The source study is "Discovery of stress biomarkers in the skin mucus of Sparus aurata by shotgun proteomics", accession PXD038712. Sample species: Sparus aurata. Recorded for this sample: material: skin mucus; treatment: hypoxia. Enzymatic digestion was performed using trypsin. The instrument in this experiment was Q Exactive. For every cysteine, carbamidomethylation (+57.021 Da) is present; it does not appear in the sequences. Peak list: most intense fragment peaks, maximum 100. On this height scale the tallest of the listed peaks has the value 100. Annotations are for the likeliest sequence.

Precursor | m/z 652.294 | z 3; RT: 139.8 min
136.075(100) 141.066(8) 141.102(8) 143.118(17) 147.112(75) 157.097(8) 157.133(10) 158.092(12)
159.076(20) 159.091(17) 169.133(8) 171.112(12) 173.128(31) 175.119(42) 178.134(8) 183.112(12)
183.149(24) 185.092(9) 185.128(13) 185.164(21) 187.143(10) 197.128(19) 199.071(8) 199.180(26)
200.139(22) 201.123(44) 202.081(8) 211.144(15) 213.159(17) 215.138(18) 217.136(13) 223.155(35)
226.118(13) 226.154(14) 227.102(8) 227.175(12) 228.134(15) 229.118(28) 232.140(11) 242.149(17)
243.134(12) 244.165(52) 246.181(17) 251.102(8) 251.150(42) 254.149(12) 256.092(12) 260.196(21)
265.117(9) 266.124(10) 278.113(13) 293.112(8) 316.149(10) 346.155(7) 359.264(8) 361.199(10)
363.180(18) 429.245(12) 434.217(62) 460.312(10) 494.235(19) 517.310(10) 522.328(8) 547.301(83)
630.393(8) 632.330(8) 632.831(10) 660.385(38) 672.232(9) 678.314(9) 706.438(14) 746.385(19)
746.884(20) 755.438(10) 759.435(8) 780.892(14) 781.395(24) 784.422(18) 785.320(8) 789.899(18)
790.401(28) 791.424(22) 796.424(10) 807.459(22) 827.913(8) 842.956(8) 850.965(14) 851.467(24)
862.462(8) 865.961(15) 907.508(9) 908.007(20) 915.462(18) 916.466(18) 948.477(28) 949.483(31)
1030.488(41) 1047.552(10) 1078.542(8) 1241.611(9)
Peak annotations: 136.075 is imm. Y; 158.092 is y1-NH3; 175.119 is y1; 232.140 is y2; 256.092 is b3-H2O; 346.155 is y3-NH3; 363.180 is y3; 434.217 is y4; 547.301 is y5; 660.385 is y6; 791.424 is y7; 862.462 is y8; 1078.542 is y10
Likeliest peptide: GSEYYNYESAMILAMGR (0.99)
PTMs: none
Elemental formula: C85H127N21O28S2
Calculated monoisotopic mass: 1953.8601 Da
Cleavages seen: 9 of 16
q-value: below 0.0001
Protein match: Hemopexin (hpxb, A0A671UBA2)
Location: 402-418
Species: Sparus aurata
Precursor neutral mass: 1953.860 Da
Order not fixed by the main ion series: G1-Y7, E8-S9